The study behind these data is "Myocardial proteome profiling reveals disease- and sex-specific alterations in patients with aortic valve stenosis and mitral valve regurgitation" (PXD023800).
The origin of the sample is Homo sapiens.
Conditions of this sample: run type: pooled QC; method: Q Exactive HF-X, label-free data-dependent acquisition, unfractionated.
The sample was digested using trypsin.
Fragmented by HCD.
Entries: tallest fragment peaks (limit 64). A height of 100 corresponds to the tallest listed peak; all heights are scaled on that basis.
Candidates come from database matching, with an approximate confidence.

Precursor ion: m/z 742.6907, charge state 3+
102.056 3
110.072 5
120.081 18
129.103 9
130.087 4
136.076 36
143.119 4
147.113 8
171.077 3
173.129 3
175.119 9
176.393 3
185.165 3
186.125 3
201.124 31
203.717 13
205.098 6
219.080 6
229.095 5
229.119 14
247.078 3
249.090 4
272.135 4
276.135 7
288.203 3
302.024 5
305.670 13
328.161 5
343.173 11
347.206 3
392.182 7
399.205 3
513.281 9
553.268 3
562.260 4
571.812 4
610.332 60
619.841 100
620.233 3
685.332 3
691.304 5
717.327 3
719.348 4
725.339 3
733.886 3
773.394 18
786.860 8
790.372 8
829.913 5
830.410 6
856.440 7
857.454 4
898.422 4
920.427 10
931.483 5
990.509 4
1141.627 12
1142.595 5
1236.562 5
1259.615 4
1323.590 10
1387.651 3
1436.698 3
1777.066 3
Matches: {"DLYANNVLSGGTTM(+15.99)YPGIAD(-18.01)R": "90%"}
PTMs: oxidation on M14 and dehydration on D20
Formula: C96H148N26O33S
Theoretical neutral mass: 2225.0423 Da
Intensity explained: 46%
Bonds covered: 13 of 20
Neutral mass: 2225.050 Da
Fragment ions:
mz,ion
136.08,immonium Y
175.12,y1
201.12,a2
229.10,int. NN
229.12,b2
249.09,int. TM(+15.99)
272.14,y2
305.67,y6 2+
328.16,int. NNV
343.17,y3
392.18,b3
513.28,y5
610.33,y6
691.30,b6
773.39,y7
790.37,b7
920.43,y8
990.51,b9
1236.56,y12
1323.59,y13
1436.70,y14